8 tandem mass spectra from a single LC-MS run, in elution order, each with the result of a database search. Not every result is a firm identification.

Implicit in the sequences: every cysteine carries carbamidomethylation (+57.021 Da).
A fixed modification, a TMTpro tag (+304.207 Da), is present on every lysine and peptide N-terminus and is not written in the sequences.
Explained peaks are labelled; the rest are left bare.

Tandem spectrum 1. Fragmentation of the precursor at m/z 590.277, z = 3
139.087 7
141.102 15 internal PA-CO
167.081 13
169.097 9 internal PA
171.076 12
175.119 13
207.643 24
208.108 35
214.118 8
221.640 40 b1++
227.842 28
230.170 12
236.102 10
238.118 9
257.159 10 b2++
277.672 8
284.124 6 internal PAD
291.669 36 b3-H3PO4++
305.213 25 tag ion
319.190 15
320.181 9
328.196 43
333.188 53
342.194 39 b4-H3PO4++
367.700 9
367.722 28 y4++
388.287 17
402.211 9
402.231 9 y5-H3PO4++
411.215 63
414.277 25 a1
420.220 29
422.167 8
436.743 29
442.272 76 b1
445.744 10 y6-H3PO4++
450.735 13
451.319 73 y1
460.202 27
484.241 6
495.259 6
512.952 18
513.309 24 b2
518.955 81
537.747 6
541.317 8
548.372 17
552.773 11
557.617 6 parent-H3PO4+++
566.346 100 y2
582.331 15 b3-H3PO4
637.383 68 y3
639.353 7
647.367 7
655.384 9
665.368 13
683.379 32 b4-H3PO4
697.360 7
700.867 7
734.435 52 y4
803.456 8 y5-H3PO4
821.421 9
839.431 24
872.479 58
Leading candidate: HAS(ph)TSS(ph)PADK (prob. 95%)
Organism: Homo sapiens
Residues whose order the peaks leave open: S3-S6

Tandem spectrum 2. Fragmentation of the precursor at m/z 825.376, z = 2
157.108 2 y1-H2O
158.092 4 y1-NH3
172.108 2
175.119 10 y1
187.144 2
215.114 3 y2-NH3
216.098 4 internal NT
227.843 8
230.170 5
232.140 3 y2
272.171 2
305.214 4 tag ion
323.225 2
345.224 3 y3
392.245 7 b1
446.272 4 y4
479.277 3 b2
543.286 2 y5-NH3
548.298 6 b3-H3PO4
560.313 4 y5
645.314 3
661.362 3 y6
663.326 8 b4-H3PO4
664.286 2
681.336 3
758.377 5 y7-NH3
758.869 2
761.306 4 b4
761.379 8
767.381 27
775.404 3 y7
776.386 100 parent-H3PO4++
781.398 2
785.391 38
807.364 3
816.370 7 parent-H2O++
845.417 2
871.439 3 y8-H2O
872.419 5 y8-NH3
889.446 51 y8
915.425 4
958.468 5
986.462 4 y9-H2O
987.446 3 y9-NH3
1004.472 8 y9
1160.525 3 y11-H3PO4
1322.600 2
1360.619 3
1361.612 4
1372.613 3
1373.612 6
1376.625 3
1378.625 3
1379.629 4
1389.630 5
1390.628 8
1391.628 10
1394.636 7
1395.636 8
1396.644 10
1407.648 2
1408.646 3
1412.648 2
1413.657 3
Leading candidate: SSS(ph)DNNTNTLGR (prob. 95%)
Organism: Homo sapiens
Residues whose order the peaks leave open: none

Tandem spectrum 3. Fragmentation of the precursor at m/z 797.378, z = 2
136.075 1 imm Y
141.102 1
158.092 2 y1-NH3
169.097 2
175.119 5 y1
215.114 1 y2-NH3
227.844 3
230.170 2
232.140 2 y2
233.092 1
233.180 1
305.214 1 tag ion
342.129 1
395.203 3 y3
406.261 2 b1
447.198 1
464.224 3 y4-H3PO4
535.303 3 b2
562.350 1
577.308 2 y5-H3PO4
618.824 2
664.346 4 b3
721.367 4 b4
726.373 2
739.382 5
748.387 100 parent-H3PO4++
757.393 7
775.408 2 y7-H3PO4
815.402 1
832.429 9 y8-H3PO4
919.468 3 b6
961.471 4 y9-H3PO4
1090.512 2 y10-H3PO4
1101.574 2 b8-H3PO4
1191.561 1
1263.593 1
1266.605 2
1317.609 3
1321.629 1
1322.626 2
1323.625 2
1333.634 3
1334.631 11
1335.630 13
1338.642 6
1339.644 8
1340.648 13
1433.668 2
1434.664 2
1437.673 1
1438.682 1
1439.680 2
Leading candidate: TEEGPTLS(ph)YGR (prob. 99%)
Organism: Homo sapiens
Residues whose order the peaks leave open: P5-T6, L7-S8

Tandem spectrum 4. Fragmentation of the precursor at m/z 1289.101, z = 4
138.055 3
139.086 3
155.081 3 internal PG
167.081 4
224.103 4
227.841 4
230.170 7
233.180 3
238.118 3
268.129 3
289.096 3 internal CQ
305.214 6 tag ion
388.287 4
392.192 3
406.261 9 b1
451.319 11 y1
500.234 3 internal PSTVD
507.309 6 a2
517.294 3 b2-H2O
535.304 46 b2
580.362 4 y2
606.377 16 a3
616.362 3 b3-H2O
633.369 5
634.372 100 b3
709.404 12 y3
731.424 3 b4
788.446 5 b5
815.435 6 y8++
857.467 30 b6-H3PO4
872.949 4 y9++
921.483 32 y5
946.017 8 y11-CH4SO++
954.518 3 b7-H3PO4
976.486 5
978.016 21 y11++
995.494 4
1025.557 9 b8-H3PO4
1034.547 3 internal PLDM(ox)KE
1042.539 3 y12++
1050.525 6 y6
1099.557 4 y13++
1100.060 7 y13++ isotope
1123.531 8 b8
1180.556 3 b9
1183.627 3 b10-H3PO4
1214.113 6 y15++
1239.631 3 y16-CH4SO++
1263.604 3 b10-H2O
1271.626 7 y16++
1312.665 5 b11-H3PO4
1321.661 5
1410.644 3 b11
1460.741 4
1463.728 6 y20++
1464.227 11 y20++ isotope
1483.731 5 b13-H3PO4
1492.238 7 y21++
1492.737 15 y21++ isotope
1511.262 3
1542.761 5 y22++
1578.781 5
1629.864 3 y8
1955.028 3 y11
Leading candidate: TEVPGS(ph)PAGTEGNCQEATGPSTVDTQNEPLDM(ox)KEPDEEK (prob. 99%)
Organism: Homo sapiens
Residues whose order the peaks leave open: S6-A8, T10-E11, G12-A17, P20-V23, T25-Q26, P29-L30, M32-K33, P35-D36

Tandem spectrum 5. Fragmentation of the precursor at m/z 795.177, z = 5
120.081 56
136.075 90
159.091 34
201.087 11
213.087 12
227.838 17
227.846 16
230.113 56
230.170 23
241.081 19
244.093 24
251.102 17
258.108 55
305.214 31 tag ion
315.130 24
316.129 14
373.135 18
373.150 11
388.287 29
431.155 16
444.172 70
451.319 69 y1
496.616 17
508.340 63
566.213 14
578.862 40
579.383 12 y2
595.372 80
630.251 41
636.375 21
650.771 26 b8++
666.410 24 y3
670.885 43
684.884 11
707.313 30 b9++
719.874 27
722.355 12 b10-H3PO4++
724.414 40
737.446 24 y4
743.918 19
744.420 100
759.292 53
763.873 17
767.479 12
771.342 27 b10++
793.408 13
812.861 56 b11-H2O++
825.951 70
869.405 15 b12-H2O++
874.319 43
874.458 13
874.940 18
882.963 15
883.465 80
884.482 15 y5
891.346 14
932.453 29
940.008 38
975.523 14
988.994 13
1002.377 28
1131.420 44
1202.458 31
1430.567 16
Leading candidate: DRPSES(ph)DELQTIQEDSAATSESLDVM(ox)ASQK (prob. 60%); else DRPS(ph)ESDELQTIQEDSAATSESLDVM(ox)ASQK (prob. 30%)
Localization is not certain.
Organism: Homo sapiens

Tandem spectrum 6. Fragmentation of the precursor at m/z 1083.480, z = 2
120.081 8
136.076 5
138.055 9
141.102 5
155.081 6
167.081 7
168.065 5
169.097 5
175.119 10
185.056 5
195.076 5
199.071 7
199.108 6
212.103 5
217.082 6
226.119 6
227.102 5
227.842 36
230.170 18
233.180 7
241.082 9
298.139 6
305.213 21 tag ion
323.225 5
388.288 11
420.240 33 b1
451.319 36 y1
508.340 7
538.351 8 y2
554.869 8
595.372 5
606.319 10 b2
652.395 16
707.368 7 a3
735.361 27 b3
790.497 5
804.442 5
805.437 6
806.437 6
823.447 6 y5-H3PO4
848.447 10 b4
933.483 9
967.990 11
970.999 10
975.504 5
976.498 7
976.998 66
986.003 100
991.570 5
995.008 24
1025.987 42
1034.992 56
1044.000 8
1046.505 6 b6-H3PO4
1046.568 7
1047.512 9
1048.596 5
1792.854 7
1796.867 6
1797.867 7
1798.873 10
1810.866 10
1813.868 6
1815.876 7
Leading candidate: DWEIES(ph)TS(ph)SESK (prob. 40%); else DWEIES(ph)TSS(ph)ESK (prob. 35%); else DWEIEST(ph)S(ph)SESK (prob. 5%); else DWEIEST(ph)SS(ph)ESK (prob. 5%)
Localization is not certain.
Organism: Homo sapiens

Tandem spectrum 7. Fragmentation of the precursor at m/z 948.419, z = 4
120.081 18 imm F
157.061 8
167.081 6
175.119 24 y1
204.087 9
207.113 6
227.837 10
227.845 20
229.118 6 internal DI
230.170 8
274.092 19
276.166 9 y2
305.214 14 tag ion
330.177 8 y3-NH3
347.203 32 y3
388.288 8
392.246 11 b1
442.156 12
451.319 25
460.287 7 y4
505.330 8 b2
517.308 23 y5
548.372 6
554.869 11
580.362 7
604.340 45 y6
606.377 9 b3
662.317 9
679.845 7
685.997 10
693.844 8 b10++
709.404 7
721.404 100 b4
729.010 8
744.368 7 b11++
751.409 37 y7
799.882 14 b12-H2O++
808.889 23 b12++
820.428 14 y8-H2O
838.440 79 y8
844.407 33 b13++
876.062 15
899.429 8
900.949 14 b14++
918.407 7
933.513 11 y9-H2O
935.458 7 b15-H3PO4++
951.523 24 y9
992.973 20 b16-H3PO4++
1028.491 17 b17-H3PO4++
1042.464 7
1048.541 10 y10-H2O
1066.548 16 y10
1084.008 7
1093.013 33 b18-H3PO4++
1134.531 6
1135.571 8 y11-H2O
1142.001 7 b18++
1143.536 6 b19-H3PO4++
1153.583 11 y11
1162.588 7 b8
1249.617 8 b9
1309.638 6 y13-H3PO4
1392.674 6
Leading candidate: SLTDPSQESHTEAIS(ph)DAETSS(ph)SDISFSGIATR (prob. 45%); else SLTDPSQESHTEAIS(ph)DAETSSS(ph)DISFSGIATR (prob. 30%); else SLTDPSQESHTEAIS(ph)DAETS(ph)SSDISFSGIATR (prob. 15%)
Localization is not certain.
Organism: Homo sapiens

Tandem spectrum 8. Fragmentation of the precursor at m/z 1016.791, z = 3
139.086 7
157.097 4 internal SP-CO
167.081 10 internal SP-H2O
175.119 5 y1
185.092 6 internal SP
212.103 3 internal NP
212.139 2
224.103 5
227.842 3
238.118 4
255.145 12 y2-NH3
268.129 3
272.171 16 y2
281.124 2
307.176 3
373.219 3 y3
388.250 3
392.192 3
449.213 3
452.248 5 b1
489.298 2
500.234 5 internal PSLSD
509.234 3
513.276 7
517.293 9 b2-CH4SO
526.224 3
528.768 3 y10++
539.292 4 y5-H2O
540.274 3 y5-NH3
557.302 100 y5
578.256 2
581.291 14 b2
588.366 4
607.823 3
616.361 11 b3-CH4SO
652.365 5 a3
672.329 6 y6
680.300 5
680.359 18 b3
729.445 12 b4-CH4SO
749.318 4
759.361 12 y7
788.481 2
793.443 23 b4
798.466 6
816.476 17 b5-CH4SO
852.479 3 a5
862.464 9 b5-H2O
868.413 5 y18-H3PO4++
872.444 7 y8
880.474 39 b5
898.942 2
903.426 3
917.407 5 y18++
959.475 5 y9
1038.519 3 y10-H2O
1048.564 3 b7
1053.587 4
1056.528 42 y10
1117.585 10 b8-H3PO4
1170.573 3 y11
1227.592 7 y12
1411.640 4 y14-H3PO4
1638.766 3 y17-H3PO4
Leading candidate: M(ox)EVLSPAS(ph)PGGLS(ph)DGNPSLSDPSTPR (prob. 99%)
Organism: Homo sapiens
Residues whose order the peaks leave open: P6-A7, P9-D14, P22-S23

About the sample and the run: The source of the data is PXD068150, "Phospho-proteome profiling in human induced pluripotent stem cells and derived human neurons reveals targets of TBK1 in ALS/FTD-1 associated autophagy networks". The biological source of the sample is Homo sapiens. The sample: method: TMTpro 18-plex, Orbitrap HCD MS2. Enzymatic digestion was performed using trypsin. Which fragmentation method? HCD.